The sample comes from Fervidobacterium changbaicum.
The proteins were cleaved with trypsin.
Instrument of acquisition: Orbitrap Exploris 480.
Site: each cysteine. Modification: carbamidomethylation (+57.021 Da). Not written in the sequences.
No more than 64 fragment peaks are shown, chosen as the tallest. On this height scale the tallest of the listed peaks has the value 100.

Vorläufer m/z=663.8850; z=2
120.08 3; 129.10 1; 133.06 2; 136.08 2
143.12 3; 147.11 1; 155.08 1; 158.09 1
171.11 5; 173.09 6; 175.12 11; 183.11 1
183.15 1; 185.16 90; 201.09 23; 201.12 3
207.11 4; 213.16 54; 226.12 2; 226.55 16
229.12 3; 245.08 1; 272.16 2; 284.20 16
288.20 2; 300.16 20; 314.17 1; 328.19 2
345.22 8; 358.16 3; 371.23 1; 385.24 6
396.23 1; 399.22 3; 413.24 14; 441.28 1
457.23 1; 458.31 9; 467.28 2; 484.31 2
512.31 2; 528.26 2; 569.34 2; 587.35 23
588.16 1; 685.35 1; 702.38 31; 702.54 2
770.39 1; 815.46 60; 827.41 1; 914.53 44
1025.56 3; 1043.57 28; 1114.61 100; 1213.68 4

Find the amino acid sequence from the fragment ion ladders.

Precursor (2+) at m/z 663.8850: neutral mass 1325.755 Da.

y ions read from the C-terminal end; the starting point is water plus a proton (19.018):
y1 175.12: +156.10 = R
y2 288.20: +113.08 = L/I
y3 345.22: +57.02 = G
y4 458.31: +113.09 = L/I
y5 587.35: +129.04 = E
y6 702.38: +115.03 = D
y7 815.46: +113.08 = L/I
y8 914.53: +99.07 = V
y9 1043.57: +129.04 = E
y10 1114.61: +71.04 = A
y11 1213.68: +99.07 = V
End of the y ladder to MH+: 113.08 = L/I

b ions, from the N-terminus, starting at a proton (1.007):
b2 213.16: +212.15 = possibly L/I + V (order not shown)
b3 284.20: +71.04 = A
b4 413.24: +129.04 = E
b5 512.31: +99.07 = V

Matched to LVAEVIDELGIR, 1325.755 Da calc. These steps cannot tell L from I.

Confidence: very strong
Fragment assignments: {"y1": 175.12, "y2": 288.20, "y3": 345.22, "y4": 458.31, "y5": 587.35, "y6": 702.38, "y7": 815.46, "y8": 914.53, "y9": 1043.57, "y10": 1114.61, "y11": 1213.68, "b2": 213.16, "b3": 284.20, "b4": 413.24, "b5": 512.31, "y1-NH3": 158.09, "y3-NH3": 328.19, "y4-NH3": 441.28, "y5-H2O": 569.34, "y6-NH3": 685.35, "y9-H2O": 1025.56, "a2": 185.16, "a4": 385.24, "a5": 484.31, "int(VA-CO)": 143.12, "int(VA)": 171.11, "int(AE-CO)": 173.09, "int(AE)": 201.09, "int(EV-CO)": 201.12, "int(EV)": 229.12, "int(DE)": 245.08, "int(VAE)": 300.16, "int(IDE)": 358.16, "int(VAEV)": 399.22, "int(EVID)": 457.23}